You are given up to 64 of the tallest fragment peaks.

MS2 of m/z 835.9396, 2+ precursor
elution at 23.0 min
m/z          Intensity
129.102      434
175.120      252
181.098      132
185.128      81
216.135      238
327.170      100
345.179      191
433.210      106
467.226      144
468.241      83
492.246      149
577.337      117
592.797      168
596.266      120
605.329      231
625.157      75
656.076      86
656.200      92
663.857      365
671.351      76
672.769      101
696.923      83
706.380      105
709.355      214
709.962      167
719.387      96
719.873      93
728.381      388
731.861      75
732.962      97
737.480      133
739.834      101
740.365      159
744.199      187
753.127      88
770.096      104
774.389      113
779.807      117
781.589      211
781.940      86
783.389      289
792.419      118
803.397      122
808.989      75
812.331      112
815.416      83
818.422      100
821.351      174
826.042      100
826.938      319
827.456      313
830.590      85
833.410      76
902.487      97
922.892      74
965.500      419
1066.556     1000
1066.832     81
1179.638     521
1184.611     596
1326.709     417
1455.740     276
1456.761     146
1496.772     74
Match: SKEFLTKQIEYER
Match confidence: 99%
Mods: none
Calculated monoisotopic mass: 1669.8675 Da
Matched intensity: 50%
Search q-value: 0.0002
Measured neutral mass: 1669.865 Da
Interpreted peaks: 175.120 y1; 216.135 b2; 327.170 b3-H2O; 345.179 b3; 467.226 y3; 492.246 b4; 577.337 a5; 596.266 y4; 605.329 b5; 663.857 y10++; 706.380 b6; 709.355 y5; 719.873 y11-NH3++; 728.381 y11++; 792.419 y12++; 826.938 prec-H2O++; 965.500 y7; 1066.556 y8; 1179.638 y9; 1326.709 y10; 1455.740 y11; 1496.772 b12

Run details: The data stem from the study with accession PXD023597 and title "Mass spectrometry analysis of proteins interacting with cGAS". Species: Homo sapiens. Cell lysates immunoprecipitated with S-protein agarose; eluates separated by SDS-PAGE, whole lane cut into 2-mm slices, trypsin-digested, analysed by LC-MS/MS on an Orbitrap Elite; searched with Proteome Discoverer 2.3 against human UniProt. Conditions of this sample: strain: HEK293A; material: cell lysate immunoprecipitate; extract: S-protein agarose pull-down, SDS-PAGE gel slices, trypsin digest. The sample was digested using trypsin. Instrument: LTQ Orbitrap Elite (fragmentation by HCD).